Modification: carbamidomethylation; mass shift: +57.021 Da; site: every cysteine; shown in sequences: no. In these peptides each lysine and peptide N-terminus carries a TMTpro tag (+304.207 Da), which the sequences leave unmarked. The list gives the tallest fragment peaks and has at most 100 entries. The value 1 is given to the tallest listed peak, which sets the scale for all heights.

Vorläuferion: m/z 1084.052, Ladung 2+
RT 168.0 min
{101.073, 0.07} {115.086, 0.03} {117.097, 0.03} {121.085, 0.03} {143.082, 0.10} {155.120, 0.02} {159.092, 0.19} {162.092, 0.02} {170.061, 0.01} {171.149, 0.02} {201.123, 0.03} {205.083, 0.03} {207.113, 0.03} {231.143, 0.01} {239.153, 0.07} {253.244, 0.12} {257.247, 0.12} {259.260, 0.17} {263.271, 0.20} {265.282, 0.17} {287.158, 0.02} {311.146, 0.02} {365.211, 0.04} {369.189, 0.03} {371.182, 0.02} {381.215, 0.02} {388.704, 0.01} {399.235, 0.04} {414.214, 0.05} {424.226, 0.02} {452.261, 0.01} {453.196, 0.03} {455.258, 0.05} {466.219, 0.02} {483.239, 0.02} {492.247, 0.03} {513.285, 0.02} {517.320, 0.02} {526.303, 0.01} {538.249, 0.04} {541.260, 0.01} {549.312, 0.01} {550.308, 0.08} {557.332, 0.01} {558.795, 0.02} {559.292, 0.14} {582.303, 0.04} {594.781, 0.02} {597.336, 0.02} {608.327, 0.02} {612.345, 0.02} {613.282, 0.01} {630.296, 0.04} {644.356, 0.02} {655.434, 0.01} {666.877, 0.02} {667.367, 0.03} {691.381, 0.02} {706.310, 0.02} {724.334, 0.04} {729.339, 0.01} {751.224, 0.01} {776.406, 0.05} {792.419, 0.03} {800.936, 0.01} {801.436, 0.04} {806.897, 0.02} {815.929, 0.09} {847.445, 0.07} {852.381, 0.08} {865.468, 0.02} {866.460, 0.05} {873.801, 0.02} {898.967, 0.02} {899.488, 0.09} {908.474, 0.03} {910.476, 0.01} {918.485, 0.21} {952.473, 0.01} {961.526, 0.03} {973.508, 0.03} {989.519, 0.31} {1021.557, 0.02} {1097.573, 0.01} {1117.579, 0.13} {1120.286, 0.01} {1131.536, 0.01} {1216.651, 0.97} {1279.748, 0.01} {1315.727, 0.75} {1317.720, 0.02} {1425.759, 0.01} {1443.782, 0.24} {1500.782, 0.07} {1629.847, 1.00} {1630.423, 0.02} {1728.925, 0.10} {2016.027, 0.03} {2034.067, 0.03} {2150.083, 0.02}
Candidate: GSTPEAAAQVVQWVSFAD
Confidence: firm
Mods: only the fixed ones
Formula: C91[13C]7H148N22[15N]2O31
Explained intensity: 64%
Bonds covered: 13 of 17
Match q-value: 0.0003
Residues whose order the peaks leave open: G1-T3, P4-E5, S15-F16
Matched peaks:
1629.85  b13
1216.65  b10
1315.73  b11
989.52  b8
1443.78  b12
918.49  b7
159.09  imm W
1117.58  b9
143.08  int. AA
1728.93  b14
550.31  b3
852.38  y7
847.45  b6
776.41  b5
414.21  int. VQW
455.26  int. QVVQ
724.33  y6
538.25  y5
115.09  int. AA-28
2034.07  b17
961.53  a8
2016.03  b17-18
205.08  y2
513.29  int. VVQW
706.31  y6-18
1425.76  b12-18

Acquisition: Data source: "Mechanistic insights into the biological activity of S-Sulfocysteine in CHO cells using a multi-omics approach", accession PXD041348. The sample analysed here came from Cricetulus griseus. Experimental condition: run type: fraction series; strain: CHO-K1 GS; material: cells; extract: tryptic peptides, high pH reversed-phase fraction; fraction: fraction 3. The protease used was trypsin. The data come from timsTOF Pro.